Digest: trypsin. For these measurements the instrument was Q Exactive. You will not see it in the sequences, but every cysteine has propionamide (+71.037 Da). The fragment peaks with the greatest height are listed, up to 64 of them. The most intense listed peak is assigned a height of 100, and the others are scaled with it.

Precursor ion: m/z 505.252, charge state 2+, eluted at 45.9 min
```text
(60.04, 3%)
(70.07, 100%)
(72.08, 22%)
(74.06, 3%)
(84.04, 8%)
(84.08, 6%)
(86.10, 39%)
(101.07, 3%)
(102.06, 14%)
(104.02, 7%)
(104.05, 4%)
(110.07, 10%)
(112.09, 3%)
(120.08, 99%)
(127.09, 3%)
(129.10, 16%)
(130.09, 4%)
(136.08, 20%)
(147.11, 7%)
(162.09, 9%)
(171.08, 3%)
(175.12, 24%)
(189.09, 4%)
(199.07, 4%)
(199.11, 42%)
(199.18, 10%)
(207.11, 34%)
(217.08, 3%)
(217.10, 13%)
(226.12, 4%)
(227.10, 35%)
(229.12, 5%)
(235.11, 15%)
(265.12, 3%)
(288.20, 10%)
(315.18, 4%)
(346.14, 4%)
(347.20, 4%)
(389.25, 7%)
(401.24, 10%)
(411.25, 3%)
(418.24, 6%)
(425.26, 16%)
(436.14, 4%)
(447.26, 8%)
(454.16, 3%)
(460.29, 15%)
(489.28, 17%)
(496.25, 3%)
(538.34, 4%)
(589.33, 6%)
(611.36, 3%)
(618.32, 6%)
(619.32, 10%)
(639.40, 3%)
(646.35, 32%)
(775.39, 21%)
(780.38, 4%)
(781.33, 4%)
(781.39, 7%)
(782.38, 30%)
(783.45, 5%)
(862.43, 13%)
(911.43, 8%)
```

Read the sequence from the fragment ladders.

In neutral form, the 2+ precursor at m/z 505.252 has a mass of 1008.489 Da.

The y ladder begins at 19.018 (water plus a proton) and is read from the C-terminus:
y1 175.12: +156.10 = R
y2 288.20: +113.08 = L/I
y3 389.25: +101.05 = T
y4 460.29: +71.04 = A
y5 589.33: +129.04 = E
y6 646.35: +57.02 = G
y7 775.39: +129.04 = E
y8 862.43: +87.04 = S
MH+ exceeds the last y ion by 147.07, corresponding to F

Spectrum assigned to FSEGEATLR (calc. 1008.488 Da). The masses do not tell L from I, so that choice is not read from the ladders.

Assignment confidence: 99%
Identified fragments:
immonium S	60.04
immonium T	74.06
immonium E-H2O	84.04
immonium L/I	86.10
immonium E	102.06
immonium R-NH3	112.09
immonium F	120.08
y1	175.12
a2	207.11
b2-H2O	217.10
b2	235.11
y2	288.20
b3-H2O	346.14
y3	389.25
y4	460.29
precursor-H2O++	496.25
y5	589.33
y6	646.35
y7	775.39
y8	862.43